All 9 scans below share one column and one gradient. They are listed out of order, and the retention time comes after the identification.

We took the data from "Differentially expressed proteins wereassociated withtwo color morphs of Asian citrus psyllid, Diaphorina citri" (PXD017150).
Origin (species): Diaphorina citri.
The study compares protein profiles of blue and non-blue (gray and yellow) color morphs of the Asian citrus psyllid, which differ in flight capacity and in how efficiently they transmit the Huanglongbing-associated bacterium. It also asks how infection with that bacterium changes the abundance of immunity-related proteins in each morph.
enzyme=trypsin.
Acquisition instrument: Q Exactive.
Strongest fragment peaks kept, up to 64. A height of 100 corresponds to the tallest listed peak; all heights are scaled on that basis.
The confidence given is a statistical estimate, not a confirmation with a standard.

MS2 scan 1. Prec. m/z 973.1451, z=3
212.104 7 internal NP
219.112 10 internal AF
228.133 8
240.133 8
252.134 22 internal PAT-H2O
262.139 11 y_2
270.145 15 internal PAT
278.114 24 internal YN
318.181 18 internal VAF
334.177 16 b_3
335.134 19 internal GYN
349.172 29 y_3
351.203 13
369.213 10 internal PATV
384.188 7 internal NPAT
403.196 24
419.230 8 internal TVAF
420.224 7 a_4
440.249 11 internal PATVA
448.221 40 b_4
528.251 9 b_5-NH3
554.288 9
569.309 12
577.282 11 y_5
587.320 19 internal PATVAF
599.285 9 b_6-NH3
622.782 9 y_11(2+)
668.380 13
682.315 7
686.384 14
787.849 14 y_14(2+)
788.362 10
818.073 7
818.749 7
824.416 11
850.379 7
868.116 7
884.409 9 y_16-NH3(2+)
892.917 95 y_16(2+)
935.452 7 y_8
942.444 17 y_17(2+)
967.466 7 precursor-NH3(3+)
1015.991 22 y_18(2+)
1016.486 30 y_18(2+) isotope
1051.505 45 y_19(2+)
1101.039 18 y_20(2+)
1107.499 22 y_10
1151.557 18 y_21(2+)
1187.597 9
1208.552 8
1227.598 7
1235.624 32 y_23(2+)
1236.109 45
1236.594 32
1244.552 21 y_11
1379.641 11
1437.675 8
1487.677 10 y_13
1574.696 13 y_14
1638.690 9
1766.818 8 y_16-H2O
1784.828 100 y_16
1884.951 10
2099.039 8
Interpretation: IGYNPATVAFVPISGWHGDNMLEVSDK
Confidence in the match: 0.99
tR = 69.9 min

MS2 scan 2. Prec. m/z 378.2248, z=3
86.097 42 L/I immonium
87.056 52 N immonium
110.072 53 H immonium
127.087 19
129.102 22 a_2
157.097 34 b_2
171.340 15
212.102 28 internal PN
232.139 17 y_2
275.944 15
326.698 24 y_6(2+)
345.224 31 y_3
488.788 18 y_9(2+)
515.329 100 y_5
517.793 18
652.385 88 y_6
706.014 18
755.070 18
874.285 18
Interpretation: VGPNLHGLIGR
Confidence in the match: 0.99
tR = 36.2 min

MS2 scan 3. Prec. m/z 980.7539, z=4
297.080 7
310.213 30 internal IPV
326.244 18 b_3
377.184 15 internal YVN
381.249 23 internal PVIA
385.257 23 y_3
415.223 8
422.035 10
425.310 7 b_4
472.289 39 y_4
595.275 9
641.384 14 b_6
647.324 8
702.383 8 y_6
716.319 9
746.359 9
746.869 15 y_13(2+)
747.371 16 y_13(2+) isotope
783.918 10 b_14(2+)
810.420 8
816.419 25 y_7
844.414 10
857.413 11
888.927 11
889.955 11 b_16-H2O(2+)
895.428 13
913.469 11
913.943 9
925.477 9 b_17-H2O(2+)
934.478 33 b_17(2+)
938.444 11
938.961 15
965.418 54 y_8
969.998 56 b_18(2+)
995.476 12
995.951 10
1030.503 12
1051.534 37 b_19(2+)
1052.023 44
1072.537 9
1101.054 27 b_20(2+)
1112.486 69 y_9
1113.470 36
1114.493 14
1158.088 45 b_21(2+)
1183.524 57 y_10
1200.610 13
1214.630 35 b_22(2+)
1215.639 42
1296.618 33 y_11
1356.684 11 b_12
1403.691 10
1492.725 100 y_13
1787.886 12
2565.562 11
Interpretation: LLVVTDPHTDHQPITEAAYVNIPVIAFC[Methylthio]NTESPLR
Confidence in the match: 0.99
tR = 83.0 min

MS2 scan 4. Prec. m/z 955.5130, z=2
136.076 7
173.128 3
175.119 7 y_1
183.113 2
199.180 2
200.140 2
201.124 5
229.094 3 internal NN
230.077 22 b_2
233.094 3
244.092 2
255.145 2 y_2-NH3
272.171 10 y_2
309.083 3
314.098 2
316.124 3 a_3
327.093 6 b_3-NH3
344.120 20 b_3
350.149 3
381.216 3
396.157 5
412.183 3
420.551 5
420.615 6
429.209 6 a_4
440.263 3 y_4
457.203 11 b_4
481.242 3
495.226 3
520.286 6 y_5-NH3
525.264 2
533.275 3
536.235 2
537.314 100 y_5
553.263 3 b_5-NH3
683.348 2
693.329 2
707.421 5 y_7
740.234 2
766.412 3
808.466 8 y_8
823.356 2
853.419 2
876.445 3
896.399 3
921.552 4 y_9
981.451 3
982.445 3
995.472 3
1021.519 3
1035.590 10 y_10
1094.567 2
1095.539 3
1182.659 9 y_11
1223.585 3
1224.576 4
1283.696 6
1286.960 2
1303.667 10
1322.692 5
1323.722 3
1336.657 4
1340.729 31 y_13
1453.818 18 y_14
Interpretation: DNNLLGTFNLTGIPPAPR
Confidence in the match: 0.99
tR = 71.6 min

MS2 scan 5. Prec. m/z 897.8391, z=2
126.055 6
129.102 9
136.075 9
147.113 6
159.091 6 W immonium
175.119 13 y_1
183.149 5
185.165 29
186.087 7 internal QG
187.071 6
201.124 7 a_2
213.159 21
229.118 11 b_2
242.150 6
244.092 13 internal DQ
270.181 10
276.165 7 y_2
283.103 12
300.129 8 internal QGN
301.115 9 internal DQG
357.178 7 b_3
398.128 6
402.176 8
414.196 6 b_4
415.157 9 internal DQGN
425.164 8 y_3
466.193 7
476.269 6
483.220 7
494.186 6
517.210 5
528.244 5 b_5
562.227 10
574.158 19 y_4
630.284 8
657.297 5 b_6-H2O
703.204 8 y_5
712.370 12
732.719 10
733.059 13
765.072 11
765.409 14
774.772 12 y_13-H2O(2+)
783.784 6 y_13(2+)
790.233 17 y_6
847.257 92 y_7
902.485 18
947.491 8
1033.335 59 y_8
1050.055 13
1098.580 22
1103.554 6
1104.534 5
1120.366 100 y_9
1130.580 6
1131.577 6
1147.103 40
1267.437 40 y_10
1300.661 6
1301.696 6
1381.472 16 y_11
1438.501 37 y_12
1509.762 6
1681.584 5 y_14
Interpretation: IDQGNFSWGSEC[Methylthio]C[Methylthio]TR
Confidence in the match: 0.99
tR = 59.7 min

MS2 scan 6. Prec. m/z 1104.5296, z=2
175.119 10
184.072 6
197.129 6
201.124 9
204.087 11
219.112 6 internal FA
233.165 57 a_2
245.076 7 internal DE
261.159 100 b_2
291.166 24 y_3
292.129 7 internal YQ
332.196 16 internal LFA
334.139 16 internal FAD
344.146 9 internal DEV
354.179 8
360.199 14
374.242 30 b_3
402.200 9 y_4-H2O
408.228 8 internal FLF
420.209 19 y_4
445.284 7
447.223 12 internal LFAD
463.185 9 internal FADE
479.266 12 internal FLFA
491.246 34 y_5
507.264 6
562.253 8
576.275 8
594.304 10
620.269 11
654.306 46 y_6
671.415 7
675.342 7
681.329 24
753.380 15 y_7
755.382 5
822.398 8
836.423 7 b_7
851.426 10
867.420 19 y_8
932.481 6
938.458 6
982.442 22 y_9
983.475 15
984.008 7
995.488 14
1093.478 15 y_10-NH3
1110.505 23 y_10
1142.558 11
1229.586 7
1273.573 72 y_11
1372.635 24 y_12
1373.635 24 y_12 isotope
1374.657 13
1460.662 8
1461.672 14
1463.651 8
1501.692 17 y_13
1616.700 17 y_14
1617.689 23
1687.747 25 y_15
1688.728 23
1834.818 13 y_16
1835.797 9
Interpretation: LFLFADEVYQDNVYAEGSK
Confidence in the match: 0.99
tR = 68.8 min

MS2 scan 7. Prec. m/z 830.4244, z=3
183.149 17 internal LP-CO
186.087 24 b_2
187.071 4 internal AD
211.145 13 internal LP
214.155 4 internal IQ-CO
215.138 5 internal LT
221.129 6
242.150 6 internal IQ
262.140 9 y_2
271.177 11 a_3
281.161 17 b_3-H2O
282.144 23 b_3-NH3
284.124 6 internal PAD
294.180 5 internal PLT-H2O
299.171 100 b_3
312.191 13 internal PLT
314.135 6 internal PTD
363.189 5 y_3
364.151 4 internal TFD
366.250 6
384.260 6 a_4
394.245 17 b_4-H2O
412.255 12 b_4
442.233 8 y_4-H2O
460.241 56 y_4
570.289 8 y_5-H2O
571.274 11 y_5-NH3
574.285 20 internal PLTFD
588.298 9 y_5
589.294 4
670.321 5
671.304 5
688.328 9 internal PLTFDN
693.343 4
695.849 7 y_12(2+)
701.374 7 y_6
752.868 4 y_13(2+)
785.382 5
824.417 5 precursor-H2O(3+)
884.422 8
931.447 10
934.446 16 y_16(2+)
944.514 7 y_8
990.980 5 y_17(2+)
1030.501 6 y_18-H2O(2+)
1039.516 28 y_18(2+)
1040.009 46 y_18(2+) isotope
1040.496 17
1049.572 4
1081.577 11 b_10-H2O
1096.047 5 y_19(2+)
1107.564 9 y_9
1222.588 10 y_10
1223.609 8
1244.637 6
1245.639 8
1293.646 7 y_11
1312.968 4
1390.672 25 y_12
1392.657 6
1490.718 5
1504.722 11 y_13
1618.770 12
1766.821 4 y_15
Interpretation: QGLLPLTFDNPADYDKIQPTDK
Confidence in the match: 0.99
tR = 60.7 min

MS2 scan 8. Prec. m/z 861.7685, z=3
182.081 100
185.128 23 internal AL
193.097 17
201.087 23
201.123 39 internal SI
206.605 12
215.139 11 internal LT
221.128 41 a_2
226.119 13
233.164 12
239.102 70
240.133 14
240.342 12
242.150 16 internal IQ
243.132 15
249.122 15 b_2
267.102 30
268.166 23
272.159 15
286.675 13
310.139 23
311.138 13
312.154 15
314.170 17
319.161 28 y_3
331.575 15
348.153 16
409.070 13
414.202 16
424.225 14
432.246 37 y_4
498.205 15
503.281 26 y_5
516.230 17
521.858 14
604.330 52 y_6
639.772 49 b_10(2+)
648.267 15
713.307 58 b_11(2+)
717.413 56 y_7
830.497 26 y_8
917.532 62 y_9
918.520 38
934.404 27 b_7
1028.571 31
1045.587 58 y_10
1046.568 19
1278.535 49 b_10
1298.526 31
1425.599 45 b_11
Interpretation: TFQQEHYTENFIQSILTALGDK
Confidence in the match: 0.90
tR = 93.4 min

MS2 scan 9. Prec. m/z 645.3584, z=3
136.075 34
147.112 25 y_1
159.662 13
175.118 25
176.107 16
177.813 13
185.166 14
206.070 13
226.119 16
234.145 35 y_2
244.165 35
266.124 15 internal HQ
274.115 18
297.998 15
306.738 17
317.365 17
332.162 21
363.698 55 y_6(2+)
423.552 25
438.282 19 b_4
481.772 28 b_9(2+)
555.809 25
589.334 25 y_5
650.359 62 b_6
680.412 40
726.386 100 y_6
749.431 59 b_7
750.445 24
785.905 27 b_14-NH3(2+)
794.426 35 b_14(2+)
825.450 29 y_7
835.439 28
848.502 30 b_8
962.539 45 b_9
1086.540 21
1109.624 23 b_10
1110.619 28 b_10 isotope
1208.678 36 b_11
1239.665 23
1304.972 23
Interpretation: APIRPDVVNFVHQNLSK
Confidence in the match: 0.99
tR = 44.2 min